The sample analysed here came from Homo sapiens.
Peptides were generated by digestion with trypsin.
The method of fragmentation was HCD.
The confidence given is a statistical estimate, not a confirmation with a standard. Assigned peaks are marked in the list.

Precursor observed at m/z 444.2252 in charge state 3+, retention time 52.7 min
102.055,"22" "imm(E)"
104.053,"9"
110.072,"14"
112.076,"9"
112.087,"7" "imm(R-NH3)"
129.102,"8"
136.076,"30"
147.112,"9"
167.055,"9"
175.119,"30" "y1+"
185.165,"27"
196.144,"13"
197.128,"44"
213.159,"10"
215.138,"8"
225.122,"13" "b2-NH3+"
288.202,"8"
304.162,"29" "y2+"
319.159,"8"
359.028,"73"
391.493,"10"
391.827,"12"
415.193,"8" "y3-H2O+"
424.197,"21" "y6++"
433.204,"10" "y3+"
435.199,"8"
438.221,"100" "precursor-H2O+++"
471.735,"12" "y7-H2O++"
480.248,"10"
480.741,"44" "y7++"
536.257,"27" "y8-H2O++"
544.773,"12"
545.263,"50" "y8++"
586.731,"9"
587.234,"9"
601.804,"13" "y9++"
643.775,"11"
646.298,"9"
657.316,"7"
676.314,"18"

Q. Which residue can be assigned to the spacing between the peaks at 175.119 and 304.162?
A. The residue mass of glutamate (E) is 129.043, which matches the gap of 129.043.

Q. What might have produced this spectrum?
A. QLELRQ[Deamidated]EEER
Conf.: 0.99
Other contenders: none

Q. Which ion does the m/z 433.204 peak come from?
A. m/z 433.204 = y3+; the last 3 residues (EER), charge 1+.

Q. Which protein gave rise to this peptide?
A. Non-POU domain-containing octamer-binding protein (NONO, Q15233), residues 339 to 348.

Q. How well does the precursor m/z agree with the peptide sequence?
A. The calculated m/z comes out at 444.2248, for an error of +1.0 ppm.

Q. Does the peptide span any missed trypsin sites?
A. Yes; the enzyme missed 1, after R5.